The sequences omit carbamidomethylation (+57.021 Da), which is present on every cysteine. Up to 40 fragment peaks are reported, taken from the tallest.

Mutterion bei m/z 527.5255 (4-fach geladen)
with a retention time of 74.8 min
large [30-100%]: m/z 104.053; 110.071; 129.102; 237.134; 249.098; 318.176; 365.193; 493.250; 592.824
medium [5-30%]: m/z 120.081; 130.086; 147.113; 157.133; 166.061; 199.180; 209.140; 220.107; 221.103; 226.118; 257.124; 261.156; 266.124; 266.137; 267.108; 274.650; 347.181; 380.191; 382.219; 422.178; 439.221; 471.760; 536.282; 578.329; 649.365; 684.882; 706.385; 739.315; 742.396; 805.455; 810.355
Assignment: VHQQMDALIEHVQFIGNK
Posterior probability: 0.99
Other possibilities: n/a
Theoretical neutral mass: 2106.0680 Da
Mass error: +2.3 ppm
Observed mass: 2106.073 Da
Stretches of unproven order: V1-H2, F14-I15
Fragment assignments: 110.071 is imm. H | 237.134 is b2 | 129.102 is y1-18 | 592.824 is y10^2 | 104.053 is imm. M | 493.250 is b4 | 365.193 is b3 | 318.176 is y3 | 249.098 is int. EH-18 | 649.365 is y11^2 | 120.081 is imm. F | 471.760 is y8^2 | 742.396 is y13^2 | 536.282 is y9^2 | 810.355 is b7 | 147.113 is y1 | 267.108 is int. EH | 209.140 is a2 | 130.086 is y1-17 | 380.191 is int. IEH | 739.315 is b6 | 684.882 is y12^2 | 347.181 is b3-18 | 578.329 is y5 | 706.385 is y6 | 261.156 is y2 | 266.124 is int. HQ | 805.455 is y7 | 257.124 is int. QQ

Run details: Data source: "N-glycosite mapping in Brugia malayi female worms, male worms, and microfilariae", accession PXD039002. Source organism: Brugia malayi. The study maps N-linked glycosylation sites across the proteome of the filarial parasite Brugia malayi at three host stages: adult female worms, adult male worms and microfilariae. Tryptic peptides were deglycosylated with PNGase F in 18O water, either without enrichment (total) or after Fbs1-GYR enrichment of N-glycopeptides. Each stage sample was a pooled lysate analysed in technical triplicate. Recorded for this sample: material: whole worms; time: adult female; treatment: PNGase F deglycosylation in 18O water; extract: total tryptic peptides (no enrichment). Digestion was done with trypsin. The instrument was Q Exactive, and the fragmentation method was HCD.